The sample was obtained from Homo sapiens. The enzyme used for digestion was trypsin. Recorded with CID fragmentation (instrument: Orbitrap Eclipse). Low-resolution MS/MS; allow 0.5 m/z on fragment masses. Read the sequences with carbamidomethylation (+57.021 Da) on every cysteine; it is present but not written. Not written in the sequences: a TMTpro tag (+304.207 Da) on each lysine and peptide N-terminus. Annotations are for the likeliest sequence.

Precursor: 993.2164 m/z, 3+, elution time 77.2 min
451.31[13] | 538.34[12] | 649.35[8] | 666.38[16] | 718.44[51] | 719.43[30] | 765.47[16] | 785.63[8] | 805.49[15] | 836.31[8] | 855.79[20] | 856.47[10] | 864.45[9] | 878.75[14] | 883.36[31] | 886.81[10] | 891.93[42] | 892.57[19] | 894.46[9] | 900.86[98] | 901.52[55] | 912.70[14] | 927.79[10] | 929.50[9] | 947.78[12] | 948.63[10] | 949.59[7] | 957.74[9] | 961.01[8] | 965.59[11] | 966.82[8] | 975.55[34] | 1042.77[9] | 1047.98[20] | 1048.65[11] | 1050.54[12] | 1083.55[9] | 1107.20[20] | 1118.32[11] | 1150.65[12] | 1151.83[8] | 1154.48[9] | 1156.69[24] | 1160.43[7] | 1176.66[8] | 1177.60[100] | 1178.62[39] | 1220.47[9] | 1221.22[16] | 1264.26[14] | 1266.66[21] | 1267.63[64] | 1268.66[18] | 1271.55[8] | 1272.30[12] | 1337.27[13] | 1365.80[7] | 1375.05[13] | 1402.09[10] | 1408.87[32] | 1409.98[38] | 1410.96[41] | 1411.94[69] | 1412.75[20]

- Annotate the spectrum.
  y1+ 451.31, y2+ 538.34, y3-NH3+ 649.35, y3+ 666.38, y4+ 765.47, y8++ 805.49, y9++ 856.47, b5+ 883.36, b11-H2O++ 891.93, y5+ 894.46, b11++ 900.86, y10++ 912.70, b13++ 1042.77, y13++ 1047.98, b7+ 1083.55, b14++ 1107.20, b8+ 1154.48, b15++ 1156.69, y15-H2O++ 1176.66, y7+ 1177.60, y7+ isotope 1178.62, b17++ 1264.26, b9+ 1267.63, b9+ isotope 1268.66, y17++ 1271.55

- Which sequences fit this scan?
  MTACDLSAITKPWEVQSK
ID confidence: 99%
Competing matches: none